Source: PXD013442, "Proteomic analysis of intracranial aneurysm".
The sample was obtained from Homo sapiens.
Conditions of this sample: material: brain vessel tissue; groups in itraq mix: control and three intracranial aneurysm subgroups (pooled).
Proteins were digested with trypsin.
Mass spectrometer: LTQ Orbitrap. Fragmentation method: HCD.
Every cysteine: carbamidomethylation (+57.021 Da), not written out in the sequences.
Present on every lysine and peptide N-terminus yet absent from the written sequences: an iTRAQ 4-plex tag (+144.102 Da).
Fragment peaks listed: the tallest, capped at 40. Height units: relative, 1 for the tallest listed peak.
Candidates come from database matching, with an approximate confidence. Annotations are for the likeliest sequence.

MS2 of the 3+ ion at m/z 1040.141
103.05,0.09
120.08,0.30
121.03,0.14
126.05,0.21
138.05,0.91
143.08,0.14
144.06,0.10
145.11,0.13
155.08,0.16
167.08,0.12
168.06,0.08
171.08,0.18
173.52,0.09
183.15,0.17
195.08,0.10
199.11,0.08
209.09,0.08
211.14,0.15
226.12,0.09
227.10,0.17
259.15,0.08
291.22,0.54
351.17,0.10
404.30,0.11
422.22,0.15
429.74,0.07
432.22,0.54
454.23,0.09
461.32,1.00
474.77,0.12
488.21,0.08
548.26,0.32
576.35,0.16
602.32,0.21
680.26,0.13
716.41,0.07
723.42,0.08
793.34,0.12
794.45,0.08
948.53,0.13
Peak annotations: 120.08: immonium F, 145.11: tag ion, 226.12: internal-PGA, 259.15: b1, 291.22: y1, 404.30: y2, 454.23: internal-NPLE, 461.32: y3, 474.77: y8++, 488.21: internal-PGAFD, 576.35: y4, 680.26: b4, 723.42: y5, 793.34: b5, 794.45: y6, 948.53: y8
Hits:
1) NM(+15.99)NCIEM(+15.99)GGNPLENSGFEPGAFDGLK	0.90
Modifications: oxidation on M2 and oxidation on M7
Formula: C126[13C]6H204N34[15N]2O45S3
Species: Homo sapiens